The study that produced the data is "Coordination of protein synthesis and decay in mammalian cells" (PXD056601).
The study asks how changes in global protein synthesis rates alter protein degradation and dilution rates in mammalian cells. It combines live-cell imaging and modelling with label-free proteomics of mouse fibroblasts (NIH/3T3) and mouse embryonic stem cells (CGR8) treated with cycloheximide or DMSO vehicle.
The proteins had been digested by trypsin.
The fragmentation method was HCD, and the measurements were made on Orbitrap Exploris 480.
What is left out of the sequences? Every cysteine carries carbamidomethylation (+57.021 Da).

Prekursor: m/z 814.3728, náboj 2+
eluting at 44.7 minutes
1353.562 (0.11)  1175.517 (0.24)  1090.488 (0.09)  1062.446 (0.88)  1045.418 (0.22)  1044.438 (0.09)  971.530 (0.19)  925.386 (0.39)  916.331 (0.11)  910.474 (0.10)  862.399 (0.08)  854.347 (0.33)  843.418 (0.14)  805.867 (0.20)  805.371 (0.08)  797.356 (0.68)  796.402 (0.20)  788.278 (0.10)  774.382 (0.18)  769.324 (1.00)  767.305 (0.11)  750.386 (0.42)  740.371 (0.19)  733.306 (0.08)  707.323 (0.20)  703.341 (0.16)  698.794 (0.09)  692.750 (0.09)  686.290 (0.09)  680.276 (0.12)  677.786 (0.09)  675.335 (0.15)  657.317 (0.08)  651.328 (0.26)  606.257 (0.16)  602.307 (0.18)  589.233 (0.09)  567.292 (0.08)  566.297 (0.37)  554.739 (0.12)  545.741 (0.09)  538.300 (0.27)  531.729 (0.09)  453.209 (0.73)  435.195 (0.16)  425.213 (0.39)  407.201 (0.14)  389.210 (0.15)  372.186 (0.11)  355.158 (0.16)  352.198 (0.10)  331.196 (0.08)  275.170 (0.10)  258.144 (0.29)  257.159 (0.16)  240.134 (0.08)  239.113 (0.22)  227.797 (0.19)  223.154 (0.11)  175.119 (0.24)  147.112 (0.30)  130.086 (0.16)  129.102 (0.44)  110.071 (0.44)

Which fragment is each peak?
110.071 immonium H
129.102 y1-H2O
130.086 y1-NH3
147.112 y1
239.113 internal TH
257.159 y2-H2O
258.144 y2-NH3
275.170 y2
352.198 internal THI
372.186 y3-NH3
389.210 y3
425.213 a4
435.195 b4-H2O
453.209 b4
531.729 y9++
538.300 a5
545.741 b10-H2O++
554.739 b10++
566.297 b5
680.276 y5
703.341 b6
707.323 y12++
767.305 y6
774.382 b7
805.371 p-H2O++
805.867 p-NH3++
843.418 b8-H2O
854.347 y7
925.386 y8
1044.438 y9-H2O
1045.418 y9-NH3
1062.446 y9
1090.488 b10-H2O
1175.517 y10
1353.562 b12

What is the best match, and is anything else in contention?
  VDTHIHASSCMNQK [almost certain, 99%]